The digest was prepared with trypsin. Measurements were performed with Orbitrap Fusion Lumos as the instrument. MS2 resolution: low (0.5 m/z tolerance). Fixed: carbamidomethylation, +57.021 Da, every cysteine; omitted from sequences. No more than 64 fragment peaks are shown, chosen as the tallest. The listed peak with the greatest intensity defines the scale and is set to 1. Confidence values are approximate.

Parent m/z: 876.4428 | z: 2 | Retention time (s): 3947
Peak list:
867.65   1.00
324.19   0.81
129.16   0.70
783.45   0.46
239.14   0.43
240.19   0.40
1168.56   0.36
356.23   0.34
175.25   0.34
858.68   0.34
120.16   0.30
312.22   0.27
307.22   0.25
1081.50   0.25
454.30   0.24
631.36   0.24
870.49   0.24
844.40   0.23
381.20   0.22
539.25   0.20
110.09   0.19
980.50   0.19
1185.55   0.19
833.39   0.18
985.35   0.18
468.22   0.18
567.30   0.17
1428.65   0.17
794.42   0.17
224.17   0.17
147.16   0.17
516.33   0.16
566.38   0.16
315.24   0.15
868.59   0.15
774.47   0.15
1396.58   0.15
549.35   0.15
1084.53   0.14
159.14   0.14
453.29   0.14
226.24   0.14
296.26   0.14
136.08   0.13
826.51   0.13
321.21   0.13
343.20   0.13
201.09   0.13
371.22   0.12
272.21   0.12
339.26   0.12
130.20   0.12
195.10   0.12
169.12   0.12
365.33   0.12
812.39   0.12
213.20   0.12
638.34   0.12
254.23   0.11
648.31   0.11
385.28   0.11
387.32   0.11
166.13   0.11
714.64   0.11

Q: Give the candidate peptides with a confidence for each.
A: QKVDLSTFSDDEVLR
Confidence in the match: high

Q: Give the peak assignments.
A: 120.16 -> immonium F | 175.25 -> y1 | 239.14 -> b2-H2O | 339.26 -> b3-NH3 | 356.23 -> b3 | 387.32 -> y3 | 453.29 -> b4-H2O | 454.30 -> b4-NH3 | 516.33 -> y4 | 566.38 -> b5-H2O | 567.30 -> b5-NH3 | 631.36 -> y5 | 812.39 -> y14^2 | 833.39 -> y7 | 867.65 -> parent-H2O^2 | 980.50 -> y8 | 1081.50 -> y9 | 1168.56 -> y10 | 1396.58 -> y12

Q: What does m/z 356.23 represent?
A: For m/z 356.23, the assignment is b3: the first 3 residues (QKV), charge 1+.